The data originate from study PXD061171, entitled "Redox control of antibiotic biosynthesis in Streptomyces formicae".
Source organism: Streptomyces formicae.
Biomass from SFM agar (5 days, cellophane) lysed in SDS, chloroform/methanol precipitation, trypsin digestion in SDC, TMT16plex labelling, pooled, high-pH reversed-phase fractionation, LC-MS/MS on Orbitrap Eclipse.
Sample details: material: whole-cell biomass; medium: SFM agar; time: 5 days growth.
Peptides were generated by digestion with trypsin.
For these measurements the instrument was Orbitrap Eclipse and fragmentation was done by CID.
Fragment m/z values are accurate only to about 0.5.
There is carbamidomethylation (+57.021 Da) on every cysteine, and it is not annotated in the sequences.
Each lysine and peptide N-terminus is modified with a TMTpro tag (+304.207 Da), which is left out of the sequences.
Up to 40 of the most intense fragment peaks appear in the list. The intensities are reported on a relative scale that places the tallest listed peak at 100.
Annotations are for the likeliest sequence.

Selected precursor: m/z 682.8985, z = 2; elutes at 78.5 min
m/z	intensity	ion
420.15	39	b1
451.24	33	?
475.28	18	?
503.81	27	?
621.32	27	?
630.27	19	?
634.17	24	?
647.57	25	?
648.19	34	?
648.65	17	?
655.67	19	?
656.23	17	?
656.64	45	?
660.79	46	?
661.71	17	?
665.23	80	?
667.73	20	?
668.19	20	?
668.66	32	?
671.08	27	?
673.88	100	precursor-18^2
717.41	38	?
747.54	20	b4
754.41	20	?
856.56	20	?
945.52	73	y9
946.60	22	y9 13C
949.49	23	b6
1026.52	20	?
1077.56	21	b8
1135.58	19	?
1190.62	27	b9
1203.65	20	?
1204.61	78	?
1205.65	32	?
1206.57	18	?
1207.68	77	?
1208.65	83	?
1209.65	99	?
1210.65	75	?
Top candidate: DTLLMAGALR (confidence 99%)
Monoisotopic mass: 1363.7818 Da
Matched intensity: 22%
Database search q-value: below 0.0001
Source protein: 3-phosphoshikimate 1-carboxyvinyltransferase (aroA, A0A291QFR3)
Protein's organism: Streptomyces formicae
Precursor neutral mass: 1363.782 Da
Residues whose order the peaks leave open: T2-L4, M5-A6, G7-A8